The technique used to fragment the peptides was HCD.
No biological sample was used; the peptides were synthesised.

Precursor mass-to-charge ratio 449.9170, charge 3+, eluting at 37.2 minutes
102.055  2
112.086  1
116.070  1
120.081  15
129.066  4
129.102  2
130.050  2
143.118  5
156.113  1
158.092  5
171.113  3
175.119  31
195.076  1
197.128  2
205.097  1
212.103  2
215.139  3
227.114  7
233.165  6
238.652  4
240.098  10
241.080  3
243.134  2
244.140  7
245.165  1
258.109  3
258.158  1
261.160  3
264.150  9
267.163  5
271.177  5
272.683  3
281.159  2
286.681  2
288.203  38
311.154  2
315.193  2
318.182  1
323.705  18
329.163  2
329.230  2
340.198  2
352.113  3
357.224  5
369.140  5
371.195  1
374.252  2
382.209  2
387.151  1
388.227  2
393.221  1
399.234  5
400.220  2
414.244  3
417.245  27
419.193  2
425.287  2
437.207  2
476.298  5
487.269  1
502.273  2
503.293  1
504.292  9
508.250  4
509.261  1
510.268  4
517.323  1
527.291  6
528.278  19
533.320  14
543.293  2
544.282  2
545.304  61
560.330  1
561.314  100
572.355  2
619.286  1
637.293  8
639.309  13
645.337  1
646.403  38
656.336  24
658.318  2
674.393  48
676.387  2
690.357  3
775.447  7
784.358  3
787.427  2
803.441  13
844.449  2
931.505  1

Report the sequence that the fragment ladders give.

In neutral form, the 3+ precursor at m/z 449.9170 has a mass of 1346.729 Da.

y fragments, read from the C-terminus, starting with one water and one proton (19.018):
y1 175.119: +156.101 = R
y2 288.203: +113.084 = L/I
y3 417.245: +129.042 = E
y4 545.304: +128.059 = Q
y6 787.427: +242.123 = a gap (could be E + L/I, or K + N, in either order)
y7 844.449: +57.022 = G
From the final y ion to the full peptide (MH+): 503.29 = unidentified residues

b-ion ladder, read starting at the N-terminus, from a single proton (1.007):
b2 244.140: +243.133 = a gap (could be D + K, or R + S, in either order)
b3 357.224: +113.084 = L/I
b4 504.292: +147.068 = F
b5 561.314: +57.022 = G
b6 674.393: +113.079 = L/I
b7 803.441: +129.048 = E
b8 931.505: +128.064 = Q
What remains between the final b ion and the whole peptide (MH+, less water)? 398.22 = unidentified residues

Together the steps give [243.133]LFGLEQELR, with each open stretch written as its mass. Any L could be I.

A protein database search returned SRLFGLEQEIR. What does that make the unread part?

Gap 243.133 -> SR (243.133)
Total: 1346.731 Da calculated, 1346.729 Da from the precursor.

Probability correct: 99%
Fragment annotation: y1 = 175.119, y2 = 288.203, y3 = 417.245, y4 = 545.304, y6 = 787.427, y7 = 844.449, b2 = 244.140, b3 = 357.224, b4 = 504.292, b5 = 561.314, b5^2 = 281.159, b6 = 674.393, b7 = 803.441, b8 = 931.505, y1-17 = 158.092, y2-17 = 271.177, y3-18 = 399.234, y3-17 = 400.220, y4-18 = 527.291, y4-17 = 528.278, y4-18^2 = 264.150, y5-18 = 656.336, y5-17^2 = 329.163, b2-17 = 227.114, b3-17 = 340.198, b4-17 = 487.269, b5-17 = 544.282, b7-18^2 = 393.221, a3 = 329.230, a4 = 476.298, a5 = 533.320, a6 = 646.403, a7 = 775.447, internal GL-28 = 143.118, internal GL = 171.113, internal FG = 205.097, internal LE-28 = 215.139, internal LF-28 = 233.165, internal EQ-18 = 240.098, internal LE = 243.134, internal EQ = 258.109, internal LF = 261.160, internal LFG = 318.182, internal EQE-18 = 369.140, internal LEQ = 371.195, internal EQE = 387.151, imm E = 102.055, imm R-17 = 112.086, imm F = 120.081